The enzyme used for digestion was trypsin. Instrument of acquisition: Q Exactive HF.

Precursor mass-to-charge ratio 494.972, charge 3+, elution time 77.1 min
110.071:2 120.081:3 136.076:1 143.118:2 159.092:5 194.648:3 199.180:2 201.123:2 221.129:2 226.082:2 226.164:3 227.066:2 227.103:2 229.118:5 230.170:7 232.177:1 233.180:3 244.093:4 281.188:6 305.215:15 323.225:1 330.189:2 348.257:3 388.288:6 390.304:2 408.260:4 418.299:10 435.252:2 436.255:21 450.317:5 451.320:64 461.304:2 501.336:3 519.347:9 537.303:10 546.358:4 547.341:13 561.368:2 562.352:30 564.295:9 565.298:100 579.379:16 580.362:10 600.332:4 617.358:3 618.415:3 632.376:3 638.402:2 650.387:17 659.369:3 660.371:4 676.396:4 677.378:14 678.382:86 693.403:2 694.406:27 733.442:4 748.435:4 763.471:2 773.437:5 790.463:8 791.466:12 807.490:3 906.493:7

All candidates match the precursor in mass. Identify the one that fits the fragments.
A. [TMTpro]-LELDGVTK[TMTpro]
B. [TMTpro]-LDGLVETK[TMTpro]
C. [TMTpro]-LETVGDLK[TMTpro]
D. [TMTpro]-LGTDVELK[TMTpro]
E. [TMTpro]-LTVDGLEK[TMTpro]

E, which is [TMTpro]-LTVDGLEK[TMTpro]. b and y ions matched to peaks: 4 for A, 3 for B, 4 for C, 4 for D and 8 for E.

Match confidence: confident, 99%
Peak labels:
- y1²⁺, 226.164
- cleaved tag, 305.215
- a1, 390.304
- b1, 418.299
- y1, 451.320
- b2-H2O, 501.336
- b2, 519.347
- y2-H2O, 562.352
- y2, 580.362
- b3, 618.415
- b4, 733.442
- b5, 790.463